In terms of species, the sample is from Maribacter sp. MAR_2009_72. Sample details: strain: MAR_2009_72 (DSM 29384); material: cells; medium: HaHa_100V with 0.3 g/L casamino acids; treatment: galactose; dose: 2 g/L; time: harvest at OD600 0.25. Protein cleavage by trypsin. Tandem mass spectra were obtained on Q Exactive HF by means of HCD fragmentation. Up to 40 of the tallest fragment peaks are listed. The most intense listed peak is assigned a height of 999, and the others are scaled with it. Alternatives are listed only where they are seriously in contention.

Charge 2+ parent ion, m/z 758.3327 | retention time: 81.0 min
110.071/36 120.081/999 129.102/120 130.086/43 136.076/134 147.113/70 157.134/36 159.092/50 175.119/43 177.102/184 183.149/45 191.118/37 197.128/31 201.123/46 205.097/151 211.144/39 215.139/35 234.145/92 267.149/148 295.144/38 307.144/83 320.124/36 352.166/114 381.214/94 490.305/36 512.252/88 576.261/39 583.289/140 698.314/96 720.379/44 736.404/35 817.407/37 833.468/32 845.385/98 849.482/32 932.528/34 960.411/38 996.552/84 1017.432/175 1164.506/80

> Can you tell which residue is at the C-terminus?
K (lysine).

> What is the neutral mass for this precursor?
The m/z less the proton mass (1.00728), all multiplied by 2, is 1514.651 Da.

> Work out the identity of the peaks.
147.113 y1 +K, 234.145 y2 +S, 381.214 y3 +F, 512.252 y4 +M, 583.289 y5 +A, 698.314 y6 +D, 845.385 y7 +F, 960.411 y8 +D, 1017.432 y9 +G, 1164.506 y10 +F, 205.097 b2 +GF, 352.166 b3 +F, 129.102 y1-H2O, 130.086 y1-NH3, 177.102 a2, 267.149 int(FF-CO), 295.144 int(FF), 320.124 int(FGD), 120.081 imm(F)

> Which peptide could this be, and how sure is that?
GFFFGDFDAMFSK 0.99

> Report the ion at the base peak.
You are looking at imm(F) at m/z 120.081, which corresponds to the immonium ion of phenylalanine.